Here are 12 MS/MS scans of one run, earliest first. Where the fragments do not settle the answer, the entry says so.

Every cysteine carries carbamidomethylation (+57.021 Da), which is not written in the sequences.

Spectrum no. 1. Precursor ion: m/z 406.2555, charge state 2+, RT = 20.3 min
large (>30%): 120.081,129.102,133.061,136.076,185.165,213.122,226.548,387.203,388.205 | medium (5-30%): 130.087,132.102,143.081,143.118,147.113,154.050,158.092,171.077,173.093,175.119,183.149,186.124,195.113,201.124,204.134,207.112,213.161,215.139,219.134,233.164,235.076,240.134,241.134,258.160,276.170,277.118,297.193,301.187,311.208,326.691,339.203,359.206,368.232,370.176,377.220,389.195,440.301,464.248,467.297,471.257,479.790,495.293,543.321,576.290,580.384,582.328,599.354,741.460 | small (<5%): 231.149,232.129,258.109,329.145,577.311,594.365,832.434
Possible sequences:
1. IVKPAAVN (0.90)
Modifications: none | Elemental formula: C37H66N10O10 | Cleavages seen: 4 of 7 | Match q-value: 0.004 | Organism: Fervidobacterium pennivorans | Specificity: one end was not made by the enzyme
Annotated peaks: 133.06 -> y1+, 232.13 -> y2+, 471.26 -> y5+, 599.35 -> y6+, 213.16 -> b2+, 580.38 -> b6+, 582.33 -> y6-NH3+, 185.17 -> a2+

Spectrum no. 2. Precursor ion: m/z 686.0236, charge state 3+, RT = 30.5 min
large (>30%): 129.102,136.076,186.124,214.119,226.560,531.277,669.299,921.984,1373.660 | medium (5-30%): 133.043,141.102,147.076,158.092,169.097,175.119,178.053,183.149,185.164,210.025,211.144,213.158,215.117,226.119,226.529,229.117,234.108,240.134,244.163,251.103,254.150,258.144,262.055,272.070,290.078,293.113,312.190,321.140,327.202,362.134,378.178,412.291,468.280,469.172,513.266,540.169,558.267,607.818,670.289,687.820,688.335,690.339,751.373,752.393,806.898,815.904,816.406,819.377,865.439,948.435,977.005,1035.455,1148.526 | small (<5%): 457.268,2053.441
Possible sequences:
1. NVIVEKPQLSEEEEKER (0.99)
Modifications: none | Elemental formula: C87H146N24O33 | Cleavages seen: 11 of 16 | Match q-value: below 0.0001 | Organism: Fervidobacterium pennivorans | Specificity: one end was not made by the enzyme
Annotated peaks: 175.12 -> y1+, 690.34 -> y5+, 819.38 -> y6+, 948.44 -> y7+, 1035.46 -> y8+, 1148.53 -> y9+, 1373.66 -> y11+, 751.37 -> y12++, 815.90 -> y13++, 865.44 -> y14++, 921.98 -> y15++, 214.12 -> b2+, 327.20 -> b3+, 158.09 -> y1-NH3+, 806.90 -> y13-H2O++, 186.12 -> a2+, 816.41 -> y13++ iso1

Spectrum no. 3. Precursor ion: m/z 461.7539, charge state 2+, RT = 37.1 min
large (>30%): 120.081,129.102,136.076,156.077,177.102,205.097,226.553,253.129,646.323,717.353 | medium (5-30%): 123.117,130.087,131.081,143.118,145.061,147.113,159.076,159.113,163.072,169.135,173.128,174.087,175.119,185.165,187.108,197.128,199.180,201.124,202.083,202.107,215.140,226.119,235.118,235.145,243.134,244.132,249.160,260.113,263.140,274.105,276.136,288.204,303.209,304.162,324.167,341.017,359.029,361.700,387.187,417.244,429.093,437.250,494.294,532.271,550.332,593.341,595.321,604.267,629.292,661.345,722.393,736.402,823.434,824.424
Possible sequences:
1. VSGELIAPH (0.99)
Modifications: none | Elemental formula: C41H67N11O13 | Cleavages seen: 8 of 8 | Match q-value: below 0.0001 | Organism: Fervidobacterium pennivorans | Specificity: one end was not made by the enzyme
Annotated peaks: 156.08 -> y1+, 253.13 -> y2+, 324.17 -> y3+, 437.25 -> y4+, 550.33 -> y5+, 736.40 -> y7+, 823.43 -> y8+, 187.11 -> b2+, 244.13 -> b3+, 235.12 -> y2-H2O+, 226.12 -> b3-H2O+, 159.11 -> a2+, 274.11 -> internal SGE, 387.19 -> internal SGEL

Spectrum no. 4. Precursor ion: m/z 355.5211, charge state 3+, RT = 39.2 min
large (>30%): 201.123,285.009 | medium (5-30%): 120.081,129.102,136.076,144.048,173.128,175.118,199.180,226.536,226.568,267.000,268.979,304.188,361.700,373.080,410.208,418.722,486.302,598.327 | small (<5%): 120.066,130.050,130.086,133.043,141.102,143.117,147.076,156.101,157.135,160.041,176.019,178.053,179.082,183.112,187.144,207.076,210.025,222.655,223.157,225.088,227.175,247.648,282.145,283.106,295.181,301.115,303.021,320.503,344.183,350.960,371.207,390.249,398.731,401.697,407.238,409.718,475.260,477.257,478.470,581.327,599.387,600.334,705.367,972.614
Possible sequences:
1. DLNDLYRR (0.99)
Modifications: none | Elemental formula: C45H73N15O15 | Cleavages seen: 6 of 7 | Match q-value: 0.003 | Organism: Fervidobacterium pennivorans | Specificity: one end was not made by the enzyme
Annotated peaks: 175.12 -> y1+, 247.65 -> y3++, 304.19 -> y4++, 361.70 -> y5++, 418.72 -> y6++, 475.26 -> y7++, 477.26 -> y3-NH3+, 705.37 -> y5-NH3+, 409.72 -> y6-H2O++, 410.21 -> y6-NH3++, 201.12 -> a2+, 136.08 -> imm Y

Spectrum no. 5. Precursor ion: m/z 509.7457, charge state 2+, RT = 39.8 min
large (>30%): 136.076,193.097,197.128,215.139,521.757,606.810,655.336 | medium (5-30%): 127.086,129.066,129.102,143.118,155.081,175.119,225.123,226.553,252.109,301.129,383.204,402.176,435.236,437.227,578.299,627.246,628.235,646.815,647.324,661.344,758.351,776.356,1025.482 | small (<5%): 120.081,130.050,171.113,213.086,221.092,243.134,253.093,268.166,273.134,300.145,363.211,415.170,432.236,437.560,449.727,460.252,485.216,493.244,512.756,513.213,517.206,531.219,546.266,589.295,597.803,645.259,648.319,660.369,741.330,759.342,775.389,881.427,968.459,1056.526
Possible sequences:
1. EIETYHNL (0.70)
2. anything else (0.30)
Annotated peaks: 383.20 -> y3+, 546.27 -> y4+, 647.32 -> y5+, 776.36 -> y6+, 243.13 -> b2+, 758.35 -> y6-H2O+, 759.34 -> y6-NH3+, 225.12 -> b2-H2O+, 215.14 -> a2+, 136.08 -> imm Y

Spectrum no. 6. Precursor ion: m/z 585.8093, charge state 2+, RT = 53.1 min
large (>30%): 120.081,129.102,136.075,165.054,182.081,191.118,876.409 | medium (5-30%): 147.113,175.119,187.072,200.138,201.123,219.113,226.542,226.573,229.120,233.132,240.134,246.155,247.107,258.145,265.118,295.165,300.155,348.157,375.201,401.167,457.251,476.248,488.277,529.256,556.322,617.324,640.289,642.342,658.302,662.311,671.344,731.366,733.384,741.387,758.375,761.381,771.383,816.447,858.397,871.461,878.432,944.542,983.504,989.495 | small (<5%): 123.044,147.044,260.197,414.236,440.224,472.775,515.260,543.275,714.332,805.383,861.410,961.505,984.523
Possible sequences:
1. ADLLSDVPANR (0.90)
Modifications: none | Elemental formula: C49H83N15O18 | Cleavages seen: 7 of 10 | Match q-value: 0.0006 | Organism: Fervidobacterium pennivorans | Specificity: one end was not made by the enzyme
Annotated peaks: 175.12 -> y1+, 457.25 -> y4+, 556.32 -> y5+, 671.34 -> y6+, 758.38 -> y7+, 871.46 -> y8+, 187.07 -> b2+, 300.16 -> b3+, 440.22 -> y4-NH3+

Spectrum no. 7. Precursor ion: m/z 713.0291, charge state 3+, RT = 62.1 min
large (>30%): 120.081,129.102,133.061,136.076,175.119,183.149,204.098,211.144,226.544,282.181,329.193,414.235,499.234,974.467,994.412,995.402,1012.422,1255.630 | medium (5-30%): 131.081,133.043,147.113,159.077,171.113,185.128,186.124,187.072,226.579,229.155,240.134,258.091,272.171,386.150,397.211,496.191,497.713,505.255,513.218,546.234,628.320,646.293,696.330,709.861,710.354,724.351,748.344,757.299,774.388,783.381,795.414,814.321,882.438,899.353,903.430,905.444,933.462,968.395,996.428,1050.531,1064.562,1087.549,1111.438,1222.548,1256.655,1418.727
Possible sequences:
1. SAIDGKFYPALAEKW(+15.99)DGPR (0.75)
2. anything else (0.25)
Annotated peaks: 175.12 -> y1+, 272.17 -> y2+, 329.19 -> y3+, 646.29 -> y5+, 774.39 -> y6+, 903.43 -> y7+, 974.47 -> y8+, 1087.55 -> y9+, 1255.63 -> y11+, 628.32 -> y11++, 1418.73 -> y12+, 709.86 -> y12++, 783.38 -> y13++, 159.08 -> b2+, 882.44 -> b8+, 1050.53 -> b10+, 933.46 -> b17++, 131.08 -> a2+, 282.18 -> internal PAL, 414.24 -> internal IDGK, 120.08 -> imm F, 136.08 -> imm Y

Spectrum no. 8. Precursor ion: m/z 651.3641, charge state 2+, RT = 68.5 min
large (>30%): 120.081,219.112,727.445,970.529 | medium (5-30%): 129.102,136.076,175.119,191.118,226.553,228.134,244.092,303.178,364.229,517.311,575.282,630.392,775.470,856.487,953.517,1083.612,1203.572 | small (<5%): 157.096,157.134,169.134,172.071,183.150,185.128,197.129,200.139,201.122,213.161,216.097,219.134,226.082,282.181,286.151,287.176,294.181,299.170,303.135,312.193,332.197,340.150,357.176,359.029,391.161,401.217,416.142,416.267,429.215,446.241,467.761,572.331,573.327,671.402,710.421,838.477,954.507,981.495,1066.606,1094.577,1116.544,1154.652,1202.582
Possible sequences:
1. FALNEPITIQR (0.99)
Modifications: none | Elemental formula: C59H96N16O17 | Cleavages seen: 9 of 10 | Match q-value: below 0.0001 | Organism: Fervidobacterium pennivorans | Specificity: one end was not made by the enzyme
Annotated peaks: 175.12 -> y1+, 303.18 -> y2+, 517.31 -> y4+, 630.39 -> y5+, 727.45 -> y6+, 364.23 -> y6++, 856.49 -> y7+, 970.53 -> y8+, 1083.61 -> y9+, 1154.65 -> y10+, 219.11 -> b2+, 332.20 -> b3+, 446.24 -> b4+, 575.28 -> b5+, 286.15 -> y2-NH3+, 710.42 -> y6-NH3+, 838.48 -> y7-H2O+, 429.22 -> b4-NH3+, 191.12 -> a2+, 157.13 -> internal AL-CO, 185.13 -> internal AL, 200.14 -> internal LN-CO, 216.10 -> internal NE-CO, 226.08 -> internal NE-H2O, 228.13 -> internal LN, 244.09 -> internal NE, 294.18 -> internal PIT-H2O, 299.17 -> internal ALN, 312.19 -> internal PIT, 357.18 -> internal LNE, 120.08 -> imm F

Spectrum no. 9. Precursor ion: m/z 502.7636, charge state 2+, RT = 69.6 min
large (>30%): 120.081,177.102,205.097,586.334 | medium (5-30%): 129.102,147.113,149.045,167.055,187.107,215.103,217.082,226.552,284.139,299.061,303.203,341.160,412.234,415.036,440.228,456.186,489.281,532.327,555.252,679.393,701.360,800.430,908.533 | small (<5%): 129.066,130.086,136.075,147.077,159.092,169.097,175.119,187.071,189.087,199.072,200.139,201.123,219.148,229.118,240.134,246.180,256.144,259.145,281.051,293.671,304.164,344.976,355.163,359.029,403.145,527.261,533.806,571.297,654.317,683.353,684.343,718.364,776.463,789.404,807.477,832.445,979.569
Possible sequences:
1. GFVDPWGVK (0.99)
Modifications: none | Elemental formula: C49H69N11O12 | Cleavages seen: 7 of 8 | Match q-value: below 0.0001 | Organism: Fervidobacterium pennivorans | Specificity: one end was not made by the enzyme
Annotated peaks: 147.11 -> y1+, 246.18 -> y2+, 303.20 -> y3+, 489.28 -> y4+, 586.33 -> y5+, 293.67 -> y5++, 701.36 -> y6+, 800.43 -> y7+, 205.10 -> b2+, 304.16 -> b3+, 129.10 -> y1-H2O+, 130.09 -> y1-NH3+, 683.35 -> y6-H2O+, 177.10 -> a2+, 187.11 -> internal VD-CO, 215.10 -> internal VD, 256.14 -> internal PW-CO, 284.14 -> internal PW, 341.16 -> internal PWG, 440.23 -> internal PWGV, 456.19 -> internal DPWG, 120.08 -> imm F, 159.09 -> imm W

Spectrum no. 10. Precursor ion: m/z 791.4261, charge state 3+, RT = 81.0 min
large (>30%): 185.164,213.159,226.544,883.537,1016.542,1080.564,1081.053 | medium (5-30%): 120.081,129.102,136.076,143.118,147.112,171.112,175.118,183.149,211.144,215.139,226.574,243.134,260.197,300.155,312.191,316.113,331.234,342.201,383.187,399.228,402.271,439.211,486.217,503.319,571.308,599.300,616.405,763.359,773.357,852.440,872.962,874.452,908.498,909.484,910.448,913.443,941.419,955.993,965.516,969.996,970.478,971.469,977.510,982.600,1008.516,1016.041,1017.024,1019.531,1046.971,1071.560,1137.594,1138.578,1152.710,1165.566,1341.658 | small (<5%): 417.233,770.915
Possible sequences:
1. VIETNAGNTVREGMGNIITAALK (0.99)
Modifications: none | Elemental formula: C100H174N30O34S | Cleavages seen: 12 of 22 | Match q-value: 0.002 | Organism: Fervidobacterium pennivorans | Specificity: one end was not made by the enzyme
Annotated peaks: 147.11 -> y1+, 260.20 -> y2+, 331.23 -> y3+, 402.27 -> y4+, 503.32 -> y5+, 616.41 -> y6+, 872.96 -> y17++, 908.50 -> y18++, 965.52 -> y19++, 1016.04 -> y20++, 1080.56 -> y21++, 213.16 -> b2+, 342.20 -> b3+, 1341.66 -> b13+, 129.10 -> y1-H2O+, 883.54 -> y9-NH3+, 1071.56 -> y21-H2O++, 1137.59 -> b11-H2O+, 1138.58 -> b11-NH3+, 185.16 -> a2+, 215.14 -> internal IT, 243.13 -> internal IE, 1016.54 -> y20++ iso1

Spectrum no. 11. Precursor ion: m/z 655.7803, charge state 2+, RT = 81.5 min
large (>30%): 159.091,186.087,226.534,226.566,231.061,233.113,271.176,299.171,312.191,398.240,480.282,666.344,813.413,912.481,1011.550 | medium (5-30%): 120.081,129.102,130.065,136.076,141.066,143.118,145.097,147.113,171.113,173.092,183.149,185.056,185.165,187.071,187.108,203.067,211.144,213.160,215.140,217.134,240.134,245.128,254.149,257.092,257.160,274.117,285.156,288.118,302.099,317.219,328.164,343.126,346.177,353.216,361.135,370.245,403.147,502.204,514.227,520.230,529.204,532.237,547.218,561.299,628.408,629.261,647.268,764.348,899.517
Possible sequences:
1. WSDGTPFTADDV (0.70)
2. anything else (0.30)
Annotated peaks: 233.11 -> y2+, 520.23 -> y5+, 764.35 -> y7+, 274.12 -> b2+, 547.22 -> b5+, 502.20 -> y5-H2O+, 529.20 -> b5-H2O+, 647.27 -> parent-NH3++, 120.08 -> imm F, 159.09 -> imm W

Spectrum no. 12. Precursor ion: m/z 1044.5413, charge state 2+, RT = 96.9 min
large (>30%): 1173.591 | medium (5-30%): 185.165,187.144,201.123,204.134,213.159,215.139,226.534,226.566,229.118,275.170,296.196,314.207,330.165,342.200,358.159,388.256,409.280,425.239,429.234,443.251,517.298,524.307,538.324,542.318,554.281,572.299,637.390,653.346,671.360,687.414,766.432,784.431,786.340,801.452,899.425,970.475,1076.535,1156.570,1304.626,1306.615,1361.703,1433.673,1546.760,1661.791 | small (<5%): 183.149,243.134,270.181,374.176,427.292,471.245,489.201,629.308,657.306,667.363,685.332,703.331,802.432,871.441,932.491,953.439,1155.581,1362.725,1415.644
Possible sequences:
1. LVTIDIEMPGSMNGLELAGK (0.99)
Modifications: none | Elemental formula: C90H154N22O30S2 | Cleavages seen: 15 of 19 | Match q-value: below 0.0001 | Organism: Fervidobacterium pennivorans | Specificity: one end was not made by the enzyme
Annotated peaks: 204.13 -> y2+, 275.17 -> y3+, 388.26 -> y4+, 517.30 -> y5+, 687.41 -> y7+, 801.45 -> y8+, 932.49 -> y9+, 1076.54 -> y11+, 1173.59 -> y12+, 1304.63 -> y13+, 1433.67 -> y14+, 1546.76 -> y15+, 1661.79 -> y16+, 213.16 -> b2+, 314.21 -> b3+, 427.29 -> b4+, 542.32 -> b5+, 1155.58 -> y12-H2O+, 1415.64 -> y14-H2O+, 296.20 -> b3-H2O+, 409.28 -> b4-H2O+, 524.31 -> b5-H2O+, 637.39 -> b6-H2O+, 766.43 -> b7-H2O+, 185.17 -> a2+, 187.14 -> internal TI-CO, 201.12 -> internal VT, 215.14 -> internal TI, 229.12 -> internal ID, 243.13 -> internal IE, 330.17 -> internal TID, 342.20 -> internal IDI, 358.16 -> internal DIE, 374.18 -> internal IEM, 429.23 -> internal VTID, 443.25 -> internal TIDI, 471.25 -> internal IDIE, 489.20 -> internal DIEM

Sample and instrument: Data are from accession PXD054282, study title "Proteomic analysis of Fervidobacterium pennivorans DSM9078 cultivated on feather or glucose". This one is from Fervidobacterium pennivorans DSM 9078. Conditions of this sample: strain: DSM 9078; genome: CP003260. Enzyme used for proteolysis: trypsin. Acquisition was done on Orbitrap Exploris 480.